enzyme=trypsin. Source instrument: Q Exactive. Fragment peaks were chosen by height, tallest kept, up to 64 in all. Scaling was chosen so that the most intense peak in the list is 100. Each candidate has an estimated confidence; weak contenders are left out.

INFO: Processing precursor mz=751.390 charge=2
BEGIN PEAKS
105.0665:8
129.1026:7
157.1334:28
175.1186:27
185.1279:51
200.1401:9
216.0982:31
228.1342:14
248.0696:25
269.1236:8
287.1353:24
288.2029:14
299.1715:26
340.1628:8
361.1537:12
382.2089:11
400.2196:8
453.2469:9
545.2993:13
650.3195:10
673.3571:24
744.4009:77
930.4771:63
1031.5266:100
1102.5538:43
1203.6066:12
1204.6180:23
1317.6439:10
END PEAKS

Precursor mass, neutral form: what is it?
1500.765 Da, i.e. (m/z − 1.00728) × 2.

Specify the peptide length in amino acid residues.
13 residues in total.

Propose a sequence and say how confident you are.
LANTATWAQQELR - secure

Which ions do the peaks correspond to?
157.1334 a2 | 175.1186 y1 | 185.1279 b2 | 216.0982 internal NT | 269.1236 internal ANT-H2O | 287.1353 internal ANT | 288.2029 y2 | 299.1715 b3 | 382.2089 b4-H2O | 400.2196 b4 | 453.2469 b5-H2O | 545.2993 y4 | 650.3195 y11-H2O++ | 673.3571 y5 | 744.4009 y6 | 930.4771 y7 | 1031.5266 y8 | 1102.5538 y9 | 1203.6066 y10 | 1317.6439 y11